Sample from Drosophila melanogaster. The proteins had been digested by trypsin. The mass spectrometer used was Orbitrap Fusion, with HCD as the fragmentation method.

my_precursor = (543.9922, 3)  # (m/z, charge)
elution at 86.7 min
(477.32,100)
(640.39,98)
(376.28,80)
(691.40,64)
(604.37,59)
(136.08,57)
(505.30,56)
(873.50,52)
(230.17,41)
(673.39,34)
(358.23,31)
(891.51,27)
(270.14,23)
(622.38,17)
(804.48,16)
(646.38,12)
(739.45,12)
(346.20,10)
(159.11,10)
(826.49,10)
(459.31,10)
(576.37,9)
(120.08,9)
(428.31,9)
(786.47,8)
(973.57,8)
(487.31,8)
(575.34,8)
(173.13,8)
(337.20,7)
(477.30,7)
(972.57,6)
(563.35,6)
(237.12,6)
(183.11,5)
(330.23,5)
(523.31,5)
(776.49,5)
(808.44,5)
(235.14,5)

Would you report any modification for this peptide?
Yes, the following: a TMT 6/10/11-plex tag on the N-terminus and a TMT 6/10/11-plex tag on K10.

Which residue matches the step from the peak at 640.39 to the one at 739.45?
The spacing comes out at 99.06. That corresponds to valine (V), residue mass 99.07.

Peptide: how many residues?
Its length is 10 residues.

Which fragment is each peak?
376.28 is y1 +K[TMT6plex], 477.32 is y2 +T, 640.39 is y3 +Y, 739.45 is y4 +V, 826.49 is y5 +S, 358.23 is b1 +[TMT6plex]-Q, 505.30 is b2 +F, 604.37 is b3 +V, 691.40 is b4 +S, 804.48 is b5 +L, 891.51 is b6 +S, 459.31 is y2-H2O, 622.38 is y3-H2O, 673.39 is b4-H2O, 786.47 is b5-H2O, 873.50 is b6-H2O, 972.57 is b7-H2O, 330.23 is a1, 477.30 is a2, 576.37 is a3, 776.49 is a5, 120.08 is immonium F, 136.08 is immonium Y, 230.17 is cleaved tag

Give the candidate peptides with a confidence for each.
[TMT6plex]-QFVSLSVYTK[TMT6plex], probability 99%

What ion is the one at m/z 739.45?
At m/z 739.45 the ion is y4, which denotes the last 4 residues (VYTK), charge 1+.